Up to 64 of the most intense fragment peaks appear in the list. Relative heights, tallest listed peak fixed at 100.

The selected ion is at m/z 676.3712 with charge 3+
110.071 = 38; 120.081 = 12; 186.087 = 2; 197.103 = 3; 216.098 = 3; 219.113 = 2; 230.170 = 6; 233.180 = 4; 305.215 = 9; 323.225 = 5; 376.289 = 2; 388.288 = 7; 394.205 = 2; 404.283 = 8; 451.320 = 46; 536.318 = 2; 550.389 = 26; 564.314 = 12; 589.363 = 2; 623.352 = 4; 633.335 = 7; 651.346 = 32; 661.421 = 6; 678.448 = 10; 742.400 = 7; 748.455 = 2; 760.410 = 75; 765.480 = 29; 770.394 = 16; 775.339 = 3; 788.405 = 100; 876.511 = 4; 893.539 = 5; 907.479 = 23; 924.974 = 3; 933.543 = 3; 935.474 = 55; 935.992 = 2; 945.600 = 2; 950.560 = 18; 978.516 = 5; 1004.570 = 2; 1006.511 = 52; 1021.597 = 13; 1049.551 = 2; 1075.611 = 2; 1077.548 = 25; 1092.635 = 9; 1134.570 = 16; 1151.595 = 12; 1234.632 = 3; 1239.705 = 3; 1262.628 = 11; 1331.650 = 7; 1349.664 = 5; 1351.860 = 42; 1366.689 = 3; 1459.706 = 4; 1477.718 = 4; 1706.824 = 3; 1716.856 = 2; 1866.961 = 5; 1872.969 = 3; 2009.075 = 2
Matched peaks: 788.405 b4, 760.410 a4, 935.474 b5, 1006.511 b6, 451.320 y1, 110.071 imm(H), 651.346 b3, 765.480 y4, 550.389 y2, 1077.548 b7, 907.479 a5, 950.560 y6, 770.394 b4-H2O, 1134.570 b8, 1021.597 y7, 120.081 imm(F), 564.314 b2, 1262.628 b9, 678.448 y3, 1092.635 y8, 305.215 tag ion, 404.283 b1, 1331.650 b10-H2O, 633.335 b3-H2O, 661.421 y3-NH3, 1349.664 b10, 893.539 y5, 978.516 a6, 1477.718 b11, 1459.706 b11-H2O, 623.352 a3, 876.511 y5-NH3, 1234.632 a9, 216.098 internal QS, 1239.705 y9, 186.087 internal GQ, 1004.570 y7-NH3, 1049.551 a7, 219.113 internal FA, 1075.611 y8-NH3, 376.289 a1, 748.455 y4-NH3, 536.318 a2
Top hit: [TMTpro]-VC[Carbamidomethyl]SHFAAGQSQVK[TMTpro]
Assignment confidence: 99%
PTMs: a TMTpro tag on the N-terminus, carbamidomethylation on C2 and a TMTpro tag on K13 | Chemical formula: C76[13C]14H145N21[15N]4O25S | Share of listed intensity explained: 86% | Backbone bonds with an ion: 12 of 12 | Protein: Synaptojanin-1 (Synj1, Q62910) | Precursor neutral mass: 2026.092 Da

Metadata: This sample is of Rattus norvegicus origin. Experimental condition: material: hippocampus; time: young adult (8 weeks old at start); tmt mix: ethanol gavage and water gavage rats; fraction: 10. The sample was digested using trypsin. Data acquired on Q Exactive HF.